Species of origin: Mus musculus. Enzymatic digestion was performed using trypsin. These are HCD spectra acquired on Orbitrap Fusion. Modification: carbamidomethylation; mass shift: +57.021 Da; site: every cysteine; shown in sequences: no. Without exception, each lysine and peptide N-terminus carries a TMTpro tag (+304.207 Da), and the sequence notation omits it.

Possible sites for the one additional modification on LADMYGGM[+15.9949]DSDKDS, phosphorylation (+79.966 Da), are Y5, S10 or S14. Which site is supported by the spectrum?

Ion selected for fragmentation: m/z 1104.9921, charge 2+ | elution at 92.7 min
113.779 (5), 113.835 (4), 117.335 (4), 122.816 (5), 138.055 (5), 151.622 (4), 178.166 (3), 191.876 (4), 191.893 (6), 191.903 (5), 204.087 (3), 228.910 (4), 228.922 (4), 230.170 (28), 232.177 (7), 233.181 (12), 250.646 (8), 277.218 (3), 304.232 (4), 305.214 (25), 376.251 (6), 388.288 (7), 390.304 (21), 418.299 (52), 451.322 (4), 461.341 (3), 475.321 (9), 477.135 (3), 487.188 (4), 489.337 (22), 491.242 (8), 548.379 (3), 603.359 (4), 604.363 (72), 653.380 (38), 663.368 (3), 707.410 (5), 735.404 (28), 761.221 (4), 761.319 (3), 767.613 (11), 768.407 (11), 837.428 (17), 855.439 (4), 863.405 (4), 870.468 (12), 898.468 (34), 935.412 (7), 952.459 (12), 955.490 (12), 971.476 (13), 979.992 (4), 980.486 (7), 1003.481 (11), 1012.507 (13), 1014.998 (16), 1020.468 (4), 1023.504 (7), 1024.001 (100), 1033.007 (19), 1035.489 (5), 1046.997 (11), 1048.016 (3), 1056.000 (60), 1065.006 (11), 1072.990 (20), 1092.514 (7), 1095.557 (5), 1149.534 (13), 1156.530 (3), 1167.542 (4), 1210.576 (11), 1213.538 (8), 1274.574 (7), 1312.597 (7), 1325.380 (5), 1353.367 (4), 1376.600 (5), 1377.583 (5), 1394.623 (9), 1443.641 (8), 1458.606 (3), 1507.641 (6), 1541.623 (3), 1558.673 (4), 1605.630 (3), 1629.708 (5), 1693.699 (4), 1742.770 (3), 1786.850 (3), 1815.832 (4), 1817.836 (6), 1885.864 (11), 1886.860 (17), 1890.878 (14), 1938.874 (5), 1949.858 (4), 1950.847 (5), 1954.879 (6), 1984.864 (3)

The site is S10: LADMYGGM[+15.9949]DS[+79.9663]DKDS. S10 fits y3 at 653.380 and y4 at 768.407; the alternative, S14, fails to. A fit to b5 at 898.468, b6 at 955.490 and b7 at 1012.507 is obtained with S10 and not with Y5.

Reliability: 0.99
Labelled peaks: 604.363 b3, 1056.000 p-H3PO4^2, 418.299 b1, 653.380 y3, 898.468 b5, 735.404 b4, 305.214 tag ion, 489.337 b2, 390.304 a1, 1072.990 p-CH4SO^2, 837.428 y5-H3PO4, 1012.507 b7, 870.468 a5, 955.490 b6, 952.459 y6-H3PO4, 768.407 y4, 1210.576 b9-CH4SO, 1003.481 b13-H3PO4^2, 1213.538 y9-H3PO4, 935.412 y5, 1274.574 b9, 1507.641 y11-H3PO4, 1376.600 y10-H3PO4, 707.410 a4, 1377.583 b10-CH4SO, 1693.699 y13-H3PO4, 1541.623 y11-CH4SO, 1605.630 y11, 461.341 a2, 663.368 int(DKD)